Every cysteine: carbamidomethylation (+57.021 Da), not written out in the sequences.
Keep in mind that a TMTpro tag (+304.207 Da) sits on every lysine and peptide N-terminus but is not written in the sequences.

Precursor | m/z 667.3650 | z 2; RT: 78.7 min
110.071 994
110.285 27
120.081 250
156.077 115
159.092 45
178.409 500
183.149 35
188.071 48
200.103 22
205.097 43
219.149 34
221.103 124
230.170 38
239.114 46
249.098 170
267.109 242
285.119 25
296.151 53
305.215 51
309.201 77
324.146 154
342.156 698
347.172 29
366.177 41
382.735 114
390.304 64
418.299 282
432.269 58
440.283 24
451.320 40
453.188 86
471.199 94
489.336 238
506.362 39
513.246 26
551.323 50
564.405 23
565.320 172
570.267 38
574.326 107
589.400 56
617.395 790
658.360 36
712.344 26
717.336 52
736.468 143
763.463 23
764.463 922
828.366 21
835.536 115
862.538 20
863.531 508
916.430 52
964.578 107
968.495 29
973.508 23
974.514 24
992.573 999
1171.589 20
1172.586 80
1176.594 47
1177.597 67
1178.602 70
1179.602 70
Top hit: LAQFVEHW
Certainty: 99%
Modifications: only the fixed ones
Formula: C58[13C]7H93N13[15N]2O15
Monoisotopic mass: 1332.7151 Da
Mass error: +0.3 ppm
Share of listed intensity explained: 79%
Cleavages seen: 7 of 7
Specificity: one end was not made by the enzyme
Stretches of unproven order: none
Annotation:
110.071 imm. H
120.081 imm. F
159.092 imm. W
200.103 internal AQ
205.097 y1
239.114 internal EH-CO
249.098 internal EH-H2O
267.109 internal EH
305.215 intact tag
324.146 y2-H2O
342.156 y2
347.172 internal AQF
366.177 internal VEH
390.304 a1
418.299 b1
453.188 y3-H2O
471.199 y3
489.336 b2
513.246 internal FVEH
565.320 b7++
570.267 y4
589.400 a3
617.395 b3
658.360 prec-H2O++
717.336 y5
736.468 a4
764.463 b4
828.366 y6-NH3
835.536 a5
863.531 b5
916.430 y7
964.578 a6
992.573 b6

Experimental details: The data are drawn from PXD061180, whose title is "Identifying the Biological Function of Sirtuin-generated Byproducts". The sample comes from Homo sapiens. Conditions of this sample: strain: HCT116; material: cell lysate; extract: soluble fraction after 48-58 °C heat gradient; multiplexed treatments: water control, O-acetyl-ADP-ribose, ADP-ribose, nicotinamide, NAD, AMP (1 mM each). Proteins were cut into peptides with trypsin. The measurements used Orbitrap Fusion Lumos as the mass spectrometer and HCD for fragmentation.